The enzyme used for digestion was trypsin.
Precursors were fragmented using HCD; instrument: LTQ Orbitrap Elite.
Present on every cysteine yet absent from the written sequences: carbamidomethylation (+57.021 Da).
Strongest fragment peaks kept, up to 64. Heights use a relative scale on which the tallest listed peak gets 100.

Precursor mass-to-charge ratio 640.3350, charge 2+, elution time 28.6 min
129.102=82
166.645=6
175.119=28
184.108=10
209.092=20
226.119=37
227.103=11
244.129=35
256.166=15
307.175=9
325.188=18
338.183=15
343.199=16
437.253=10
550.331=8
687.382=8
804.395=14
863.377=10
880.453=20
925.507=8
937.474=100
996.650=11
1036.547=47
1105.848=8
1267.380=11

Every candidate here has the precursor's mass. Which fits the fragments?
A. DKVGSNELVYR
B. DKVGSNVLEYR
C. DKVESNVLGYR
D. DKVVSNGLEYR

A, namely DKVGSNELVYR. How many b and y ions match? 9 for A, 7 for B, 6 for C and 6 for D.

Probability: 0.99
Fragment annotation: y1 = 175.119 | y2 = 338.183 | y3 = 437.253 | y4 = 550.331 | y7 = 880.453 | y8 = 937.474 | y9 = 1036.547 | b2 = 244.129 | b3 = 343.199 | b2-H2O = 226.119 | b2-NH3 = 227.103 | b3-H2O = 325.188